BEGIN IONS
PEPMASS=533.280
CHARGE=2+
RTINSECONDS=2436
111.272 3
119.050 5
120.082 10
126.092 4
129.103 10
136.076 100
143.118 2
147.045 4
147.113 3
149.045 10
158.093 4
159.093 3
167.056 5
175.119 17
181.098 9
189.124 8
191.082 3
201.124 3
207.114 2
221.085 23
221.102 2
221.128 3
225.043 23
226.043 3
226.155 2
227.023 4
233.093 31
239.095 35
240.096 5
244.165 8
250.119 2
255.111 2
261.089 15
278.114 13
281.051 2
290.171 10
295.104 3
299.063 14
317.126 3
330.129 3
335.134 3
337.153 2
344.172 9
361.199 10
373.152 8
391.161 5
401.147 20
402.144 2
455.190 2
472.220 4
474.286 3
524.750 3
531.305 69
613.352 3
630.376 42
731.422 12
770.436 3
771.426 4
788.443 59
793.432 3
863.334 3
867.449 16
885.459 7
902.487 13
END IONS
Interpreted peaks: y1 (175.119); y2 (361.199); y3 (474.286); y4 (531.305); y5 (630.376); y6 (731.422); y7 (788.443); y8 (902.487); b2 (278.114); b3 (335.134); y1-NH3 (158.093); y2-NH3 (344.172); y5-NH3 (613.352); y7-H2O (770.436); y8-NH3 (885.459); b2-NH3 (261.089); b3-H2O (317.126); a2 (250.119); int(TV) (201.124); imm Y (136.076); imm W (159.093)
First choice: YNGTVGLWR, confident, 99%
PTMs: none
Molecular formula: C49H72N14O13
Calculated mass: 1064.5403 Da
Cleavages seen: 8 of 8
Source protein: Claudin domain-containing protein 1 (CLDND1, Q9NY35)
Location: 71-79
Organism: Homo sapiens
Precursor neutral mass: 1064.545 Da
Order taken from the database: none

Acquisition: The sample material stems from Homo sapiens. Peptides were generated by digestion with trypsin. Precursor fragmentation: HCD.